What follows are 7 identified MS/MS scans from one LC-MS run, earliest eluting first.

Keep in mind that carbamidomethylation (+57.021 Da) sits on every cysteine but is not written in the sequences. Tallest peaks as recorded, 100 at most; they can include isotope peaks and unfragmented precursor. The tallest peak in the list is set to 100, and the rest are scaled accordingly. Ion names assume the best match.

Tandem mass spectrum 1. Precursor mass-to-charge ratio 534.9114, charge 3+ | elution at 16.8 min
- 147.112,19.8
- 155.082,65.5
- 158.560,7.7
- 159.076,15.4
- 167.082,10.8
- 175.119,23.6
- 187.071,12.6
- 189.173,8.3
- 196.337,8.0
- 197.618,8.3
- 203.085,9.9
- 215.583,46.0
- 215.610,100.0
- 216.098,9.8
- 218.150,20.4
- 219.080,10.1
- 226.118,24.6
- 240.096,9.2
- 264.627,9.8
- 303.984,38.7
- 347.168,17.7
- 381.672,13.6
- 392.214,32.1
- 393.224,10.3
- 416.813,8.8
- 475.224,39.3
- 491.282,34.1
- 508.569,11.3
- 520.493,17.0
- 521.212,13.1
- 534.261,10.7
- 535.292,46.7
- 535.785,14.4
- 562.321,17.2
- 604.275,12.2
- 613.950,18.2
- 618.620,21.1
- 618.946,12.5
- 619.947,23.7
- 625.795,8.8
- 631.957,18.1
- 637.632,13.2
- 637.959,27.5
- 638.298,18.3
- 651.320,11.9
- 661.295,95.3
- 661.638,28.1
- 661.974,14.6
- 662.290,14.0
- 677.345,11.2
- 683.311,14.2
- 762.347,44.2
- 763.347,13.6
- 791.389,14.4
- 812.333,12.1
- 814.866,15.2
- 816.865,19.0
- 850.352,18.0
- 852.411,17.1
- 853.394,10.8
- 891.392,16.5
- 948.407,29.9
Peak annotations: {"147.112": "y1", "218.150": "y2", "392.214": "y4", "491.282": "y5", "521.212": "b9++", "562.321": "y6", "677.345": "y7", "791.389": "y8", "812.333": "b7"}
Proposed sequence: LCHSQGENDAVSSAK
Confidence: 90%
Share of listed intensity explained: 13%; Protein's organism: Bos taurus

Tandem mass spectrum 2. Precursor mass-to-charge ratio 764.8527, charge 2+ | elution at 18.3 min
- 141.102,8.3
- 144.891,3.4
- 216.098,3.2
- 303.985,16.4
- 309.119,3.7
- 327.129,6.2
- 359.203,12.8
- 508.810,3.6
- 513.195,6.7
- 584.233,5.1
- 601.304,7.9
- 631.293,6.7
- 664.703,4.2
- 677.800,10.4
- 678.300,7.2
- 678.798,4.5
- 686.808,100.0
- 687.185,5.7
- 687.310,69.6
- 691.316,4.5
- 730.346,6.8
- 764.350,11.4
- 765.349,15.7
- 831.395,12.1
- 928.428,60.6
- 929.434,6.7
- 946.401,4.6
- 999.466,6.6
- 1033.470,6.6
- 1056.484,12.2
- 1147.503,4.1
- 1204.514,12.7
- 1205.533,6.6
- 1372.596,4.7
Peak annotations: {"359.203": "y3", "601.304": "y6", "677.800": "y14-H2O++", "678.300": "y14-H2O++ 13C", "678.798": "y14-H2O++ 13C2", "686.808": "y14++", "687.310": "y14++ 13C", "730.346": "y7", "831.395": "y8", "1147.503": "y11", "1204.514": "y12", "1372.596": "y14"}
Proposed sequence: GVPAGNSDTEGGQPSR
Confidence: 99%
Share of listed intensity explained: 55%; Protein's organism: Bos taurus

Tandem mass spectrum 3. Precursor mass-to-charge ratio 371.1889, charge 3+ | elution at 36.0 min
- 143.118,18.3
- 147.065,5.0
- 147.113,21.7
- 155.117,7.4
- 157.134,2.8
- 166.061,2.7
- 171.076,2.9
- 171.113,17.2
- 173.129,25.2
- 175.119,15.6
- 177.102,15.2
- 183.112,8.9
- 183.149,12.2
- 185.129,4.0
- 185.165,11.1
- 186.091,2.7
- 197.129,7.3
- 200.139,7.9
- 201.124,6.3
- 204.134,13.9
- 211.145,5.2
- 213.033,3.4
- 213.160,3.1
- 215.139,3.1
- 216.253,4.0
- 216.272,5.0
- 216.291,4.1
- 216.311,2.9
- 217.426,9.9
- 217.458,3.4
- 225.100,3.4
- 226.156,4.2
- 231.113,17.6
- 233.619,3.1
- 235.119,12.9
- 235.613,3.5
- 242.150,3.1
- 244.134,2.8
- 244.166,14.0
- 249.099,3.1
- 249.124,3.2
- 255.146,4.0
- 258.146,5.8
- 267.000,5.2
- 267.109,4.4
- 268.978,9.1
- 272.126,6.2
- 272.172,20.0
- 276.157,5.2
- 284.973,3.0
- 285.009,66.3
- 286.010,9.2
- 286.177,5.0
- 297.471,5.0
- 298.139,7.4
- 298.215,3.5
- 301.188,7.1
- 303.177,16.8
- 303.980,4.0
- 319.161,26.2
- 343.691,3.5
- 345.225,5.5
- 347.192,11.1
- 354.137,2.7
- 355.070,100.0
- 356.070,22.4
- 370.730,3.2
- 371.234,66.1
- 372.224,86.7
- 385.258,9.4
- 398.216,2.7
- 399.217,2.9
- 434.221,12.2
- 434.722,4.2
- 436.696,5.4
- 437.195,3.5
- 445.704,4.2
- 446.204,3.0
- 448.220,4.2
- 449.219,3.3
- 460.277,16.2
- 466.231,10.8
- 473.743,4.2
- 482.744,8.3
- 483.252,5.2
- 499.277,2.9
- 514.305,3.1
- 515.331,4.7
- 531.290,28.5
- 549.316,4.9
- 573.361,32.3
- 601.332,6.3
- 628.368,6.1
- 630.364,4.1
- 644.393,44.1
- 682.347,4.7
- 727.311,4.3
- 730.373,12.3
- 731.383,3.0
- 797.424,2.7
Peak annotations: {"175.119": "y1", "255.146": "y2-NH3", "272.172": "y2", "385.258": "y3", "434.221": "y7++", "434.722": "y7++ 13C", "473.743": "y8-H2O++", "482.744": "y8++", "514.305": "y4", "601.332": "y5", "727.311": "b6", "730.373": "y6"}
Proposed sequence: FPHESELPR
Confidence: 90%
Share of listed intensity explained: 9%

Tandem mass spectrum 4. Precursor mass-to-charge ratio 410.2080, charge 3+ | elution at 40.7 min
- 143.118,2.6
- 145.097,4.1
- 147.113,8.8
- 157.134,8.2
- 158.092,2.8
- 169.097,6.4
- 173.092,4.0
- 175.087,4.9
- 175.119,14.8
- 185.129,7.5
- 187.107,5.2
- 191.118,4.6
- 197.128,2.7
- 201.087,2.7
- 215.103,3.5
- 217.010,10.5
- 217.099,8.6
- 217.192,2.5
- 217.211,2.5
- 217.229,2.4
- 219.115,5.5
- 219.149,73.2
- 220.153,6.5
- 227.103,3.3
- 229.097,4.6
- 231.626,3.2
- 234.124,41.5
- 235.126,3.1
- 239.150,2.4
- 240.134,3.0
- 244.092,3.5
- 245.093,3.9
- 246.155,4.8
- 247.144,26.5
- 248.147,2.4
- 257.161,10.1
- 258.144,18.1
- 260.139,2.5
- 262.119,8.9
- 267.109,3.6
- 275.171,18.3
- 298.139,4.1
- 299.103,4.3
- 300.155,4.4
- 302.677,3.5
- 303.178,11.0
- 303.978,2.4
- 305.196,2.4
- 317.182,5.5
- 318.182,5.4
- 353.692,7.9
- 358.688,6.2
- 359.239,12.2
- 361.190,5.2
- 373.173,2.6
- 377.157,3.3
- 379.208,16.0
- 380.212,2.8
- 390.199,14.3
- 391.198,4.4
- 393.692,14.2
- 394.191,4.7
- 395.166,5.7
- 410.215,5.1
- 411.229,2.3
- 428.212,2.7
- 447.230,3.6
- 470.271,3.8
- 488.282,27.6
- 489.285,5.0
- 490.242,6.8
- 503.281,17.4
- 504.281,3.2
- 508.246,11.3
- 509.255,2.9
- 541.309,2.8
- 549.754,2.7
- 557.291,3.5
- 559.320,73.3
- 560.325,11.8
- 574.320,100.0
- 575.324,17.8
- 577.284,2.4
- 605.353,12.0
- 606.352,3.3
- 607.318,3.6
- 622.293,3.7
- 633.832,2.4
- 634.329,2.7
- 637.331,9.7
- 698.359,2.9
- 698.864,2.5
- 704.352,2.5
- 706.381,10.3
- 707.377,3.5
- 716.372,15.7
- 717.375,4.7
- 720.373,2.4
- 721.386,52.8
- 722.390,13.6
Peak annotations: {"158.092": "y1-NH3", "175.119": "y1", "267.109": "b2", "377.157": "b3-H2O", "379.208": "y3", "380.212": "y3 13C", "395.166": "b3", "490.242": "b4-H2O", "508.246": "b4", "607.318": "y5", "622.293": "b5"}
Proposed sequence: EHQINVEGFR
Confidence: 90%
Share of listed intensity explained: 8%; Protein's organism: Bos taurus
Probably co-isolated: VFALDQK/2 at m/z 410.73, with y1 147.113, b2 247.144, y2 275.171, b3 318.182, y3 390.199, y4 503.281, y5 574.320, y6 721.386

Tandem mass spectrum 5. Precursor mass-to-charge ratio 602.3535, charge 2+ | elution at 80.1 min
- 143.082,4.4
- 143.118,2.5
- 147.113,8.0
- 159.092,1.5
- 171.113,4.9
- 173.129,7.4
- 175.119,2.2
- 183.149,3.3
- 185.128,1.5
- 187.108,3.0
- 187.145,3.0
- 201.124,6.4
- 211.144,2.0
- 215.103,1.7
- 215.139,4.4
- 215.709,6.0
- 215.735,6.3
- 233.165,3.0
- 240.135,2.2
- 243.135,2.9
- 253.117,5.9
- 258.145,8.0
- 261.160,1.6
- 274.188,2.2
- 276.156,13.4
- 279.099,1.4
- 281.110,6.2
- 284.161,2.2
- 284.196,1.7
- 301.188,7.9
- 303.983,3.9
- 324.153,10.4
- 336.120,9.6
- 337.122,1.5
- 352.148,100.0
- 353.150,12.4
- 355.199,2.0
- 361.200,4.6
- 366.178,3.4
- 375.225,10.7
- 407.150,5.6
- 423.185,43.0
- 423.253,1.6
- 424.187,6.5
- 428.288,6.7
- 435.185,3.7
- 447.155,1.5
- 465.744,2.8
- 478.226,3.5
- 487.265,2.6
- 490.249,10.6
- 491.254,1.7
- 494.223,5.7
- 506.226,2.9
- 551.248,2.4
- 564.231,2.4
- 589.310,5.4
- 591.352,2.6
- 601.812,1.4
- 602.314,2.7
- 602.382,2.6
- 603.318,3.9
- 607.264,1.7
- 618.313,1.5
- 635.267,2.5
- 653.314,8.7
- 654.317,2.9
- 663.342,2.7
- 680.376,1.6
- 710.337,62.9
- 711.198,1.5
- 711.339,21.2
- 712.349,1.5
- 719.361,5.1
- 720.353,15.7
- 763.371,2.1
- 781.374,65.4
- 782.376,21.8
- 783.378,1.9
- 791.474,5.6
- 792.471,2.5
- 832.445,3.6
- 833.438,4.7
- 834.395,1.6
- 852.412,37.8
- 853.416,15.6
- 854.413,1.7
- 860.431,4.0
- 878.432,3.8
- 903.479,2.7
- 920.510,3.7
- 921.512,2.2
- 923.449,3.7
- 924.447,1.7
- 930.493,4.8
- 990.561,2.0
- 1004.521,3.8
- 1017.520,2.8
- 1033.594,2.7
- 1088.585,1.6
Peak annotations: {"143.118": "a2", "147.113": "y1", "171.113": "b2", "201.124": "y2-NH3", "284.196": "b3", "428.288": "y4", "591.352": "y5", "791.474": "y7", "792.471": "y7 13C", "903.479": "y8-NH3", "920.510": "y8", "921.512": "y8 13C", "1033.594": "y9"}
Proposed sequence: VALESLYPLAK
Confidence: 90%
Share of listed intensity explained: 7%; Protein's organism: Bos taurus
Probably co-isolated: VEHPSLQSPIMVEWR/3 at m/z 603.31, with y1 175.119, y2 361.200, b3 366.178, y4 589.310, y5 720.353, y6 833.438, y7 930.493, y8 1017.520

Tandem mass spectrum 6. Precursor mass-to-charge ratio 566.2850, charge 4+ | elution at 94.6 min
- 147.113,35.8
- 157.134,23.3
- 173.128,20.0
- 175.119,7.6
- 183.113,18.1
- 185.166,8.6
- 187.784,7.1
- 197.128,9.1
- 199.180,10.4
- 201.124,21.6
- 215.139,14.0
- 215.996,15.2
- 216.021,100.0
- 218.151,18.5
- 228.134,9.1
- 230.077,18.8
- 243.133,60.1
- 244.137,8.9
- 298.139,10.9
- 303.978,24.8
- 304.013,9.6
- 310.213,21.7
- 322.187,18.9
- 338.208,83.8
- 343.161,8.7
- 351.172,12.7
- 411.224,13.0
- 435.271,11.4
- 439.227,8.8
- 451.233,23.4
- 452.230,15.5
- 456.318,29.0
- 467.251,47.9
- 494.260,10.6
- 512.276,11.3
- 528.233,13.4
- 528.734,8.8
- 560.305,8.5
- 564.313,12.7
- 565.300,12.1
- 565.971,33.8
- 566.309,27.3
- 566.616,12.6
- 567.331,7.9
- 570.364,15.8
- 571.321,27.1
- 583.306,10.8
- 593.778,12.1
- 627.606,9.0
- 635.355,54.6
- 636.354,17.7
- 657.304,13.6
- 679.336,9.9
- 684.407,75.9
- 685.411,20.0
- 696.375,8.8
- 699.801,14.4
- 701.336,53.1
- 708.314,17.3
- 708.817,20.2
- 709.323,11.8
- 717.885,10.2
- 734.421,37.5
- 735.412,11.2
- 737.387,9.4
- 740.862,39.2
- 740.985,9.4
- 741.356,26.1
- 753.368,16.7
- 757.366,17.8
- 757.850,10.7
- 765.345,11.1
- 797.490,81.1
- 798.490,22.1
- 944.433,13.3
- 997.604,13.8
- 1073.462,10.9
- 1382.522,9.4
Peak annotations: {"175.119": "y1", "322.187": "b3", "351.172": "y5++", "435.271": "b4", "528.233": "y8-H2O++", "528.734": "y8-H2O++ 13C", "593.778": "y9++", "635.355": "b6", "636.354": "b6 13C", "699.801": "y11-NH3++", "701.336": "y5", "708.314": "y11++", "708.817": "y11++ 13C", "709.323": "y11++ 13C2", "734.421": "b7", "944.433": "y7", "1073.462": "y8"}
Proposed sequence: AHLLAEVIDNLEQDPEHYR
Confidence: 98%
Share of listed intensity explained: 20%; Protein's organism: Bos taurus

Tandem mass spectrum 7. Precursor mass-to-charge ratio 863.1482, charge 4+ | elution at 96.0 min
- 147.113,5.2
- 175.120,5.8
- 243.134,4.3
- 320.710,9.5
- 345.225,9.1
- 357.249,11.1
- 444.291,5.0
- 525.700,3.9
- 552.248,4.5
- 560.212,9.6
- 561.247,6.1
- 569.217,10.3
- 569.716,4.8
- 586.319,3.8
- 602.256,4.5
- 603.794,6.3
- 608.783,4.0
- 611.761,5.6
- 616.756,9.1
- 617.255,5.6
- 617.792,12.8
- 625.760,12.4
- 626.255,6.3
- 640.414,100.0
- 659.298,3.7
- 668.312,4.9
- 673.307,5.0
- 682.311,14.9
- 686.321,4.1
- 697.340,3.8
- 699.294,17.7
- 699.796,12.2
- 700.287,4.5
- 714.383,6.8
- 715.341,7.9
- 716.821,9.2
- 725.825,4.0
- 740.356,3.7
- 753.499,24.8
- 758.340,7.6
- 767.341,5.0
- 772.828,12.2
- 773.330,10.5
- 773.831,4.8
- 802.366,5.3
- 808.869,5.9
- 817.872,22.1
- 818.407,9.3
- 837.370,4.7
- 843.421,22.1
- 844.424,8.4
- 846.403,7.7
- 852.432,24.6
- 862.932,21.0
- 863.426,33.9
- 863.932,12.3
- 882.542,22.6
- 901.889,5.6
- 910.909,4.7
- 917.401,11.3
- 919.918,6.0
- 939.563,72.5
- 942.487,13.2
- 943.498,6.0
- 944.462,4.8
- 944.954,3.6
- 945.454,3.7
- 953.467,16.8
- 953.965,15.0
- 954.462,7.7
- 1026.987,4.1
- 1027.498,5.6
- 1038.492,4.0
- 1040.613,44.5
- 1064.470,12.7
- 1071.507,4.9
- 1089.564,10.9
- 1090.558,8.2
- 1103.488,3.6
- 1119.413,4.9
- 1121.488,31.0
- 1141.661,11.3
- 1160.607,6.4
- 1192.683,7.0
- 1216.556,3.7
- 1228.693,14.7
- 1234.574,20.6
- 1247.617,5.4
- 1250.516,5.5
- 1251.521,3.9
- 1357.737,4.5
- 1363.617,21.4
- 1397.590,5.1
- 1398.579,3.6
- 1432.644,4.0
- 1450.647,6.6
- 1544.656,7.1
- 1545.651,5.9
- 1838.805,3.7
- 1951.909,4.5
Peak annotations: {"147.113": "y1", "357.249": "y3", "525.700": "b9++", "560.212": "b10-H2O++", "569.217": "b10++", "569.716": "b10++ 13C", "586.319": "y5", "616.756": "b11-H2O++", "617.255": "b11-H2O++ 13C", "625.760": "b11++", "697.340": "y6-NH3", "699.294": "b12++", "699.796": "b12++ 13C", "714.383": "y6", "772.828": "b13++", "773.330": "b13++ 13C", "773.831": "b13++ 13C2", "843.421": "y7", "844.424": "y7 13C", "852.432": "y16-H2O++", "942.487": "y8", "943.498": "y8 13C", "944.462": "y18-H2O++", "953.467": "y18++", "953.965": "y18++ 13C", "954.462": "y18++ 13C2", "1026.987": "y19++", "1089.564": "y9", "1090.558": "y9 13C", "1119.413": "b10-H2O", "1160.607": "y10", "1247.617": "y11", "1250.516": "b11", "1251.521": "b11 13C", "1397.590": "b12", "1432.644": "b26++", "1544.656": "b13", "1545.651": "b13 13C"}
Proposed sequence: MHHDDGLEDSLFFPSGTTNTSAFVEQNDPLK
Confidence: 90%
Share of listed intensity explained: 31%; Protein's organism: Bos taurus

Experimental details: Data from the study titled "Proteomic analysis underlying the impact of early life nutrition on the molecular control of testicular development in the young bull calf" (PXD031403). Sampled organism(s): Bos taurus. Testis tissue homogenized, digested with PreOmics iST kit; label-free DDA on Q Exactive HF-X with M-Class UPLC, C18 column, 85 min gradient. Conditions of this sample: material: testes parenchyma. Enzymatic digestion was performed using trypsin. The peptide ions were fragmented by HCD.